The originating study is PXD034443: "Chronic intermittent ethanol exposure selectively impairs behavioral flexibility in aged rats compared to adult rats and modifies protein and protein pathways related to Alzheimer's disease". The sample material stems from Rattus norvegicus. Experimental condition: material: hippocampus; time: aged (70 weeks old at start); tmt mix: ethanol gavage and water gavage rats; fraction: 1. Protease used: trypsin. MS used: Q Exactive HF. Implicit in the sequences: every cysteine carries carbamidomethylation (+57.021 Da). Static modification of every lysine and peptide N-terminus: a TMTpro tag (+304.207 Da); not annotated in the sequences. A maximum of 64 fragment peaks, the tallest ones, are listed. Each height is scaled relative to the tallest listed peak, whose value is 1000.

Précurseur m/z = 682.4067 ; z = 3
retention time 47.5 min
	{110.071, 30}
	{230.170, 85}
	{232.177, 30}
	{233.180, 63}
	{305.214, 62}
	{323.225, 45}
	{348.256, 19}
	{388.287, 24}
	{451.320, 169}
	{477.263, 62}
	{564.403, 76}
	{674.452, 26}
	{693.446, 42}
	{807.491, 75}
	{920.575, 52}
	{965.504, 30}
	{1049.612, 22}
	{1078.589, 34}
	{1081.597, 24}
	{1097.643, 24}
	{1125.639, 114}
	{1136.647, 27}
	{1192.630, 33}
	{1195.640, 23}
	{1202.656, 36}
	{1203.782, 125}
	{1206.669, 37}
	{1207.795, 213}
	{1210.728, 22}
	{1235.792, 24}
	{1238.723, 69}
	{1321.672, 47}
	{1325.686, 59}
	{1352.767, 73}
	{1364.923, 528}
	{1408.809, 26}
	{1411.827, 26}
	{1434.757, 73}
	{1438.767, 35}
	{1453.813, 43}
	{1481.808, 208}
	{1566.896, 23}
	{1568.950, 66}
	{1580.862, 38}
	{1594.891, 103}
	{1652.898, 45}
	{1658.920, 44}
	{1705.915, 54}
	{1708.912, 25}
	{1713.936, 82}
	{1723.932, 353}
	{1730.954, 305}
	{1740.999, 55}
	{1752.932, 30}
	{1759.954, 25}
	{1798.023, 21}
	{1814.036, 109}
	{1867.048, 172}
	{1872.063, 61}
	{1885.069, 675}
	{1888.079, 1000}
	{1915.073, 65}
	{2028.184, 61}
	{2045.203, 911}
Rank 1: GDKSELNEIK
Match confidence: 0.99
PTMs: only the fixed ones
Precursor error: -0.2 ppm
Matched intensity: 31%
Source protein: Peptidyl-prolyl cis-trans isomerase G (Ppig, O55035)
Position in protein: 381-390
Organism: Rattus norvegicus
Observed mass: 2044.198 Da
Order taken from the database: G1-D2
Ion assignments:
* 305.214 = cleaved tag
* 451.320 = y1
* 477.263 = b2
* 564.403 = y2
* 693.446 = y3
* 807.491 = y4
* 920.575 = y5
* 1049.612 = y6
* 1097.643 = a5
* 1125.639 = b5
* 1136.647 = y7
* 1210.728 = a6
* 1238.723 = b6
* 1352.767 = b7
* 1453.813 = a8
* 1481.808 = b8
* 1566.896 = a9
* 1568.950 = y8
* 1594.891 = b9
* 2045.203 = precursor